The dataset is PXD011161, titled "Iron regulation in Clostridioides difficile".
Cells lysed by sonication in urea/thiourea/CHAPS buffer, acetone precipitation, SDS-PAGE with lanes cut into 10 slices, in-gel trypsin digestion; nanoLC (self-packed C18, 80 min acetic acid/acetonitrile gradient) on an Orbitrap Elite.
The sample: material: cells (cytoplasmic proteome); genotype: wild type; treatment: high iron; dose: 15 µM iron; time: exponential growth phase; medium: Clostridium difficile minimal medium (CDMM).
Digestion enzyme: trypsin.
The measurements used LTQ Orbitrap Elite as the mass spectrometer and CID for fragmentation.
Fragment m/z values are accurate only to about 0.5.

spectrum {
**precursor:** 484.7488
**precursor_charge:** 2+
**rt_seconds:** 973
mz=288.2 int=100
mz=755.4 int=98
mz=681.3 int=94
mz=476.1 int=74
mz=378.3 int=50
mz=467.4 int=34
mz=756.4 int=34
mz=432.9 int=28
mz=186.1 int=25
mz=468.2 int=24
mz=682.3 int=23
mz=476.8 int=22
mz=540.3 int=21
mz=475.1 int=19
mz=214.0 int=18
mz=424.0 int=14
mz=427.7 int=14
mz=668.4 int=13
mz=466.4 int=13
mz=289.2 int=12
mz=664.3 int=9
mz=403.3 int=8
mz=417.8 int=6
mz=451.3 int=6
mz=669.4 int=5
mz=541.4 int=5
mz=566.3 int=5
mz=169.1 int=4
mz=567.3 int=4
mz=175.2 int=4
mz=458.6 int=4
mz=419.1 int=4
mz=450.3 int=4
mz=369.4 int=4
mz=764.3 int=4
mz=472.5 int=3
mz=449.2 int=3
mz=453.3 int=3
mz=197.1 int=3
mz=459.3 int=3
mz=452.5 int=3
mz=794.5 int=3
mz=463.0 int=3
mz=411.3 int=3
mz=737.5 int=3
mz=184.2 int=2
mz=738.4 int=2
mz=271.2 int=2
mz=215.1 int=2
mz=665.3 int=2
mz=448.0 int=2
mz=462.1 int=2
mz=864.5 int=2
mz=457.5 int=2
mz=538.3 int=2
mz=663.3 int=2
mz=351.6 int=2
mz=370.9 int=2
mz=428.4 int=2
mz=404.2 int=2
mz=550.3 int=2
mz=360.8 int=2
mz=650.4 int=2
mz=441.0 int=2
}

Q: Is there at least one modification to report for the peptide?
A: No, none to report.

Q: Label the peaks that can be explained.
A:
ion	m/z
y2	288.2
y6	755.4
b6	681.3
parent-H2O++	476.1
y6++	378.3
y6 M+1	756.4
a2	186.1
b6 M+1	682.3
y4	540.3
b2	214.0
y7++	427.7
y5	668.4
b6-NH3	664.3
y3	403.3
y5 M+1	669.4
y4 M+1	541.4
b5	566.3
y1	175.2
b2-NH3	197.1
b7	794.5
y6-H2O	737.5
y2-NH3	271.2
b6-NH3 M+1	665.3
a5	538.3
b6-H2O	663.3
y3 M+1	404.2

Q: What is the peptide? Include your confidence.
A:
* NVSQHDLR (0.99)